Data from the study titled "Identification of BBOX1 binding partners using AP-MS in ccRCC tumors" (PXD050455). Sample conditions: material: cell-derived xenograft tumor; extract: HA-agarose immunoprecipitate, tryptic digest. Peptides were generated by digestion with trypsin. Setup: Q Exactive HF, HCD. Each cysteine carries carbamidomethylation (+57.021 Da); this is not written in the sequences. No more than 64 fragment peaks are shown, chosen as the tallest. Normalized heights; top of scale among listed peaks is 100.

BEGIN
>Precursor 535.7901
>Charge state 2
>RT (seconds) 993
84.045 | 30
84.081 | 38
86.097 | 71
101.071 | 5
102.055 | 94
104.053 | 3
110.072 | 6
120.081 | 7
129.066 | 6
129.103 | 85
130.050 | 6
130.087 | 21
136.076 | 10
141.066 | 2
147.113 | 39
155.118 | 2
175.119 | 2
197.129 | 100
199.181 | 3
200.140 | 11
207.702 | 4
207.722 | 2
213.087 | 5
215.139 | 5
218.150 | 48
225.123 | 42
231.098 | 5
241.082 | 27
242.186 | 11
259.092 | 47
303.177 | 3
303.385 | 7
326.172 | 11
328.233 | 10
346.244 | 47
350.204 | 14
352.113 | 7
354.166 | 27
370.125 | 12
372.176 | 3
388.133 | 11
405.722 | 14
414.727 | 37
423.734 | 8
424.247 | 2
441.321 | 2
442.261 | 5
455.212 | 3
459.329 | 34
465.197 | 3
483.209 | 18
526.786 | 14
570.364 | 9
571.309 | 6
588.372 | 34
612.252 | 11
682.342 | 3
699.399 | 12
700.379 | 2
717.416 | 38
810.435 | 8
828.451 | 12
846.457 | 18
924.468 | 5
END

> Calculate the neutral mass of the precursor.
1069.566 Da, calculated as (m/z − 1.00728) × 2.

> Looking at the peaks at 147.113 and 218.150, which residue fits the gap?
The gap comes to 71.037. The residue that fits is alanine (A), residue mass 71.037.

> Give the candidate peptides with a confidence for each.
#1 (pyro)-QLEEEIKAK (very strong, 99%)

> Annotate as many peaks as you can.
197.129 [a2] | 102.055 [immonium E] | 129.103 [y1-H2O] | 86.097 [immonium L/I] | 218.150 [y2] | 346.244 [y3] | 259.092 [int EE] | 225.123 [b2] | 147.113 [y1] | 717.416 [y6] | 84.081 [immonium K-NH3] | 414.727 [y7-H2O 2+] | 588.372 [y5] | 459.329 [y4] | 84.045 [a1] | 241.082 [int EE-H2O] | 354.166 [b3] | 130.087 [y1-NH3] | 483.209 [b4] | 846.457 [y7] | 350.204 [y6-H2O 2+] | 526.786 [precursor-H2O 2+] | 370.125 [int EEE-H2O] | 828.451 [y7-H2O] | 699.399 [y6-H2O] | 242.186 [int IK] | 612.252 [b5] | 388.133 [int EEE] | 200.140 [y2-H2O] | 326.172 [a3] | 328.233 [y3-H2O] | 570.364 [y5-H2O] | 423.734 [y7 2+] | 924.468 [b8] | 231.098 [int EE-CO] | 101.071 [immonium Q] | 455.212 [a4] | 372.176 [int LEE] | 465.197 [b4-H2O] | 441.321 [y4-H2O]

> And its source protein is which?
Myosin-2 (MYH2, Q9UKX2), residues 1324 to 1332 (shared; other genes: 1).

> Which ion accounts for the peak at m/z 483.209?
The ion b4 gives the peak at m/z 483.209; it corresponds to the first 4 residues (QLEE), charge 1+.

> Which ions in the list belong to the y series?
y1, y2, y3, y4, y5, y6 and y7.